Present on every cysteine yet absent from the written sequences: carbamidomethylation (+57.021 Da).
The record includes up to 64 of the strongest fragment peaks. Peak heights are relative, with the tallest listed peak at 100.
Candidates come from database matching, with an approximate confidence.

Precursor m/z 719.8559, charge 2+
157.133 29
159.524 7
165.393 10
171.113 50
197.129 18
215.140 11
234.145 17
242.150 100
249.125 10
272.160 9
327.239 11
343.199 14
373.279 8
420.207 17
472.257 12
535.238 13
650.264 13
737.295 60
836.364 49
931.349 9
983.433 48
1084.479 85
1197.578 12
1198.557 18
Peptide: GLAITFVSDDADSK (firm)
Modified residues: none
Chemical formula: C62H99N15O24
Calculated monoisotopic mass: 1437.6987 Da
Cleavages seen: 10 of 13
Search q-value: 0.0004
Observed mass: 1437.697 Da
Explained peaks:
- b3, 242.150
- y10, 1084.479
- y7, 737.295
- b2, 171.113
- y8, 836.364
- y9, 983.433
- internal IT-H2O, 197.129
- y4, 420.207
- y2, 234.145
- y5, 535.238
- y6, 650.264
- internal IT, 215.140
- internal TF, 249.125

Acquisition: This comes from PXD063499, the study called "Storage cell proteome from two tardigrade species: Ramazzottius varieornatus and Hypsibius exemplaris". The study covers Ramazzottius varieornatus and Hypsibius exemplaris. Experimental condition: material: storage cells; treatment: starved 48 h. Cleaved with trypsin. Mass spectrometer Orbitrap Exploris 480, fragmentation HCD.